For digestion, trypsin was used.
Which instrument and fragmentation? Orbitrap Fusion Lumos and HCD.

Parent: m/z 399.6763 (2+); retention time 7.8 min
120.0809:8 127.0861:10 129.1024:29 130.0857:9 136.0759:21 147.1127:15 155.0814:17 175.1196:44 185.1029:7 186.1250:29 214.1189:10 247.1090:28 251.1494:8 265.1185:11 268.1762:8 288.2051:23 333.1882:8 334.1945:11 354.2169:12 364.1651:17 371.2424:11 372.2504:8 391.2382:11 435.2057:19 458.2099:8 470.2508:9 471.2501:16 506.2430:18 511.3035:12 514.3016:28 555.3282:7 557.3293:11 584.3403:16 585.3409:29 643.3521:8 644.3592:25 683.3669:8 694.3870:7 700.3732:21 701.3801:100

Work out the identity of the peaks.
129.1024 -> y(1)-H2O, 136.0759 -> immonium Y, 435.2057 -> y(4), 506.2430 -> y(5), 364.1651 -> y(3), 147.1127 -> y(1), 265.1185 -> a(2), 130.0857 -> y(1)-NH3

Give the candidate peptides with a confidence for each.
1) EYAAGC[+57.0215]K [very high, 98%]

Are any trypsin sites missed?
None.

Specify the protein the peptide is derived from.
RIKEN cDNA 2200002D01 gene (2200002D01Rik, Q9D809), residues 69 to 75 (other genes whose proteins hold it: 1).

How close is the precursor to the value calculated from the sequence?
Calculated m/z 399.6762 implies an error of +0.3 ppm.

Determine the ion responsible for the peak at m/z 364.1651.
You are looking at y(3) at m/z 364.1651, which corresponds to the last 3 residues (GCK), charge 1+.